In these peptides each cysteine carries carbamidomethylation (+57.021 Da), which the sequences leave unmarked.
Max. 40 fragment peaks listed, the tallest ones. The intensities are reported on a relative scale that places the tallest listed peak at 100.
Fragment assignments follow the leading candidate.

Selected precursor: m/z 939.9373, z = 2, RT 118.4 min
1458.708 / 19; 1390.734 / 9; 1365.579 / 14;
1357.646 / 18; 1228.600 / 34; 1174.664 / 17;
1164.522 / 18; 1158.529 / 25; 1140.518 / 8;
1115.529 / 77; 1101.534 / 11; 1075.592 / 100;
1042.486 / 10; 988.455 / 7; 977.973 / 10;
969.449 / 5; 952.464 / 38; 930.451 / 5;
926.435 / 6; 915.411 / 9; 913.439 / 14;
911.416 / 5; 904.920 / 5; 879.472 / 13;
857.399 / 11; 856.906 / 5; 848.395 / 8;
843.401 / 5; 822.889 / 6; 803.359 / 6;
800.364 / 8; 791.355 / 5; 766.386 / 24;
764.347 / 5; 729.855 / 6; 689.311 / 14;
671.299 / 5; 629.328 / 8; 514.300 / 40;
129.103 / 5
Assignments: 514.300 (y4) | 629.328 (y5) | 766.386 (y6) | 952.464 (y7) | 1115.529 (y8) | 1357.646 (y10) | 1458.708 (y11) | 729.855 (y11²⁺) | 822.889 (y13²⁺) | 764.347 (b7) | 1365.579 (b11)
Possible sequences:
- YAGETEIYWHDPIER [0.99]
Molecular formula: C86H119N21O27; Calculated mass: 1877.8584 Da; Explained intensity: 40%; Cleavages seen: 8 of 14; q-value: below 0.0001; Protein match: Eukaryotic translation initiation factor 3 subunit B (BN1205_053270, B9PYW7); Position in protein: 194-208; Observed mass: 1877.860 Da; Stretches of unproven order: Y1-A2, G3-E4, E6-I7, P12-R15

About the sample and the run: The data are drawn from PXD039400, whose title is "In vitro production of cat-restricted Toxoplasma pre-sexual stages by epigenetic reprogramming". Organisms in this study: Homo sapiens and Toxoplasma gondii RH. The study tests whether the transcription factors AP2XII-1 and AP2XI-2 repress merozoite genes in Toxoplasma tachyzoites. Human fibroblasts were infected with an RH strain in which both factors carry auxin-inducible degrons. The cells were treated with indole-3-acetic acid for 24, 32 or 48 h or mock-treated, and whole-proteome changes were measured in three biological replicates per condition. Proteolysis: trypsin. Acquired on Q Exactive HF.